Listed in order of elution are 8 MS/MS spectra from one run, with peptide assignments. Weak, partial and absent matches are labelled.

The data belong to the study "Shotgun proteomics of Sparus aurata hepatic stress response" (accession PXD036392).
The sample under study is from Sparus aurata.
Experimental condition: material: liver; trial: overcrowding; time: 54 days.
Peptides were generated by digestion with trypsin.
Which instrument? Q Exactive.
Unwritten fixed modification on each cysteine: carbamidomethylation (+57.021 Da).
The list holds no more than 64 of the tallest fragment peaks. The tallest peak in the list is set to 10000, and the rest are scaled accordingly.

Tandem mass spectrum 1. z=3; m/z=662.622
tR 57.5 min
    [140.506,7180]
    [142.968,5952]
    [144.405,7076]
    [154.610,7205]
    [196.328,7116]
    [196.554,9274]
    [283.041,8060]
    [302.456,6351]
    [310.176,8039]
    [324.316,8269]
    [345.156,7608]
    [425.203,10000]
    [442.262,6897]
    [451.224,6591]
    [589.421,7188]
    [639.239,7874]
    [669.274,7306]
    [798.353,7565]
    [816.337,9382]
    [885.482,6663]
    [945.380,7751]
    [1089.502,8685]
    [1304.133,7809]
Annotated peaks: 425.203 is y3+, 816.337 is y6+, 310.176 is y2+, 945.380 is y7+, 669.274 is y5+
Putative peptide: NHFTVAQNEEFDEDYK, good
Order taken from the database: N1-E9, D12-E13, Y15-K16

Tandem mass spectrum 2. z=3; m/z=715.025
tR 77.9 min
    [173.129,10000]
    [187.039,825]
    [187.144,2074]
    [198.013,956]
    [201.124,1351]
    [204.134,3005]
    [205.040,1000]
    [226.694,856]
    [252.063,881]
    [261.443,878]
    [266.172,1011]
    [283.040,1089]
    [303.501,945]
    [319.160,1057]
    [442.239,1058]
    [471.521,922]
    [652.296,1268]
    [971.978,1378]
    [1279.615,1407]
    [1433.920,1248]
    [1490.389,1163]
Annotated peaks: 173.129 is a2+, 204.134 is y2+, 1279.615 is y12+, 971.978 is y18++, 201.124 is b2+, 652.296 is y6+, 319.160 is y3+
Putative peptide: TVTNSFTIGKEAEITTMDGK, good
Order taken from the database: T1-V2, T3-I8, G9-I14, T15-M17, G19-K20

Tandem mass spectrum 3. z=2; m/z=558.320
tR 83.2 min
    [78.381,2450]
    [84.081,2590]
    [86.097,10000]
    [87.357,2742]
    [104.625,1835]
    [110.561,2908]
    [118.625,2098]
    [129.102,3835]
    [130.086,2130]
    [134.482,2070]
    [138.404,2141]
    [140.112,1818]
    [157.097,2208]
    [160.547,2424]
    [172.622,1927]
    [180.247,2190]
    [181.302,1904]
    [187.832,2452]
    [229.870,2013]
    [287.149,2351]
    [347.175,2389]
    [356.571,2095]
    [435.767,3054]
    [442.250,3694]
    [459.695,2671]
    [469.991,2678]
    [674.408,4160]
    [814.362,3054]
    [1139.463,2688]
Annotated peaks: 86.097 is immonium L/I, 674.408 is b6+, 129.102 is y1-H2O+, 442.250 is y4+, 84.081 is immonium K-NH3, 130.086 is y1-NH3+
Putative peptide: HVPIQVSHAK, tentative

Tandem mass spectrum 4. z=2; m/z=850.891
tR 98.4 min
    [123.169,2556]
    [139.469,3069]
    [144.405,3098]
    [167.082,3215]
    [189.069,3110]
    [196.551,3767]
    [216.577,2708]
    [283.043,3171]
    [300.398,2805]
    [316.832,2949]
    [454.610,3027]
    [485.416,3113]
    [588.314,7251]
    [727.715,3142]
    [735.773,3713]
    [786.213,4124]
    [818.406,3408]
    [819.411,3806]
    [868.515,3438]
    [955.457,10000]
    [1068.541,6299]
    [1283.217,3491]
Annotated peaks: 955.457 is y8+, 1068.541 is y9+, 189.069 is b2+
Putative peptide: GMEEWIQEESGHLR, tentative

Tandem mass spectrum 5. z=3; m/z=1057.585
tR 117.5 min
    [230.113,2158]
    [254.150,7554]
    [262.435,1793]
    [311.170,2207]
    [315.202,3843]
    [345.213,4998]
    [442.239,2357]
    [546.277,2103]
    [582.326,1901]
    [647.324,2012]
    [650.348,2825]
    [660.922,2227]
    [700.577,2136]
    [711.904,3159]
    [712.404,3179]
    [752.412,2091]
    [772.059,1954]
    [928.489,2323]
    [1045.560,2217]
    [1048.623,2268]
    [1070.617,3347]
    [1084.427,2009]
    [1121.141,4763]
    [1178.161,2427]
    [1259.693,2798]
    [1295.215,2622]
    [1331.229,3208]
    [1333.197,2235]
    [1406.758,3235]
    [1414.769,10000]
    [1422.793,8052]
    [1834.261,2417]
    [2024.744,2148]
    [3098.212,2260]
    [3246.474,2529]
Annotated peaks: 1414.769 is y28++, 1422.793 is y14+, 254.150 is b3-H2O+, 345.213 is y3+, 1121.141 is y22++, 1070.617 is y10+, 712.404 is y14++ 13C, 711.904 is y14++, 650.348 is y6+, 1259.693 is y24++, 1295.215 is y25++, 1178.161 is y23++, 311.170 is internal-APAA, 230.113 is internal-TGA, 582.326 is b7+
Putative peptide: LTGAPAAAYNPQGLRPAVPPASPPLIFASPTK, good
Order taken from the database: L1-A4, P5-A7, P11-V18, P19-S22, P23-I26, F27-S29, P30-K32

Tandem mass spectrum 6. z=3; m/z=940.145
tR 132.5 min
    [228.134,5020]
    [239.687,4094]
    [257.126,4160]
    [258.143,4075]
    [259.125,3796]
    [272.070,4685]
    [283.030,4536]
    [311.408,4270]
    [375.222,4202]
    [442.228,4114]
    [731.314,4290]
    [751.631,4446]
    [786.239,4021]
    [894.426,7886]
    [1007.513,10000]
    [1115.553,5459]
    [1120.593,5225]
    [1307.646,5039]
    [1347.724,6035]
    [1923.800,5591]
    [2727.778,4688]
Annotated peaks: 1007.513 is y9+, 894.426 is y8+, 1347.724 is y12+, 1120.593 is y10+, 228.134 is internal-QV, 272.070 is b2-NH3+, 731.314 is b6+, 375.222 is y3+, 257.126 is internal-QQ, 258.143 is internal-VGT
Putative peptide: QCSQQVGAQVGTGGLNLLINNAGYLDK, tentative

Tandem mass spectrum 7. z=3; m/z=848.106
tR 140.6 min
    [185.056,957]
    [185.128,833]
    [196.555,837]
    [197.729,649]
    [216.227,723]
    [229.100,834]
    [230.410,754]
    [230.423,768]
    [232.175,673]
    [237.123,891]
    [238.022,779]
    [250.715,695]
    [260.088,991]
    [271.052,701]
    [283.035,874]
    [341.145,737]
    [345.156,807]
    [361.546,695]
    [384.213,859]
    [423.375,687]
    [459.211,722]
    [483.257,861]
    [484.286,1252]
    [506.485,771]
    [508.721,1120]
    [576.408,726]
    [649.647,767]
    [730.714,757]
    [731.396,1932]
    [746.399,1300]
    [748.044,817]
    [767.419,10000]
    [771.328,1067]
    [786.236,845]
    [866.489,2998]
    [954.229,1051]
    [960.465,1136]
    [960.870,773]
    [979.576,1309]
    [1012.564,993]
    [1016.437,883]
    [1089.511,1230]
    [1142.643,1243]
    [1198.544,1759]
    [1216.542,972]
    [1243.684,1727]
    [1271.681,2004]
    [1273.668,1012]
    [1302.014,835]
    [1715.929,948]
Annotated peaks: 767.419 is y6+, 866.489 is y7+, 1243.684 is y10+, 979.576 is y8+, 484.286 is y4+, 1142.643 is y9+, 384.213 is y6++, 185.128 is b2+
Putative peptide: AIPMLTSQDNEVTYLVPWSHLK, good
Order taken from the database: A1-I2, P3-V12, P17-W18, S19-K22

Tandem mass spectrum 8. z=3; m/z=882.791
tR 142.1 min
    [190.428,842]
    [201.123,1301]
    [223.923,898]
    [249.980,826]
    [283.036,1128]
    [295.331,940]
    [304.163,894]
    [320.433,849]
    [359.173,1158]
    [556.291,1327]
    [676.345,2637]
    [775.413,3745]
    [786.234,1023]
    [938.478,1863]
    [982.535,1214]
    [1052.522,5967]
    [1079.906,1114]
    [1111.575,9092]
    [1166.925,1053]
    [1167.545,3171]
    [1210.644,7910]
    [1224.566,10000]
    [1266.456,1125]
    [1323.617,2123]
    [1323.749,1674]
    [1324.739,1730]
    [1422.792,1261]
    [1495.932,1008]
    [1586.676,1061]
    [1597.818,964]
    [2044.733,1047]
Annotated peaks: 1224.566 is y11+, 1111.575 is b10+, 1210.644 is b11+, 1052.522 is y9+, 775.413 is y6+, 1167.545 is y10+, 676.345 is y5+, 938.478 is y7+, 556.291 is b10++, 201.123 is a2+, 1422.792 is b13+, 982.535 is b9+, 359.173 is internal-VMQ, 304.163 is y2+
Putative peptide: DILERLNAGEVLVGDGGYVMQLER, good
Order taken from the database: D1-G9, L12-V13, M20-L22, E23-R24